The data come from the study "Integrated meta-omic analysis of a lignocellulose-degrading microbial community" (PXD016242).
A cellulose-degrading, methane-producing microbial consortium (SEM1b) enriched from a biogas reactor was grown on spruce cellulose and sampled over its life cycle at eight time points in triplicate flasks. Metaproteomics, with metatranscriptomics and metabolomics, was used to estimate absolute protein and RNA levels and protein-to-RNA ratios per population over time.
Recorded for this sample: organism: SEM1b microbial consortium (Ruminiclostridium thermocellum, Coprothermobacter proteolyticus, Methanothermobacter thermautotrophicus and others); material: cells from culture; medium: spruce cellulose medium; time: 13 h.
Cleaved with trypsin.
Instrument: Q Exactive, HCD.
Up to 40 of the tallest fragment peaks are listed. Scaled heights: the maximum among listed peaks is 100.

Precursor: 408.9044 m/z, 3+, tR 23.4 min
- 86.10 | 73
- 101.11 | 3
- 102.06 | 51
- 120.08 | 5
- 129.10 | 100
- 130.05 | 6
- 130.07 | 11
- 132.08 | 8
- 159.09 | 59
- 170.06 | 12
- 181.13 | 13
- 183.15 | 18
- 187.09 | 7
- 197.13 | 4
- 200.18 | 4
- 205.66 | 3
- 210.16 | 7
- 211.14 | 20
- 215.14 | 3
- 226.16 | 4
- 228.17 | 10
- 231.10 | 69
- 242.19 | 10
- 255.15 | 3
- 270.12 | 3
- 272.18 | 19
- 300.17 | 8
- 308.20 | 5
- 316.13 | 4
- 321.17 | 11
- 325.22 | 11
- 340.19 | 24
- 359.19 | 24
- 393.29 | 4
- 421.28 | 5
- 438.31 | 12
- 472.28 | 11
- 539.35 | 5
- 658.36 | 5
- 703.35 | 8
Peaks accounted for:
- y2 +PD, 231.10
- y3 +K, 359.19
- y4 +I, 472.28
- y5 +W, 658.36
- b2 +KV, 228.17
- b3 +P, 325.22
- b4 +L, 438.31
- y5-NH3^2, 321.17
- b2-H2O, 210.16
- b2-NH3, 211.14
- b3-NH3, 308.20
- b4-NH3, 421.28
- a1, 101.11
- a2, 200.18
- internal VP, 197.13
- internal KP, 226.16
- internal IK, 242.19
- internal WI-CO, 272.18
- internal WI, 300.17
- internal EW, 316.13
- internal PLE, 340.19
- imm. L/I, 86.10
- imm. E, 102.06
- imm. W, 159.09
Likeliest peptide: KVPLEWIKPD
Confidence: 99%
Mods: none; Chemical formula: C59H93N13O15; Calculated mass: 1223.6914 Da; Share of listed intensity explained: 68%; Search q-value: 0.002; Protein's organism: Acetivibrio thermocellus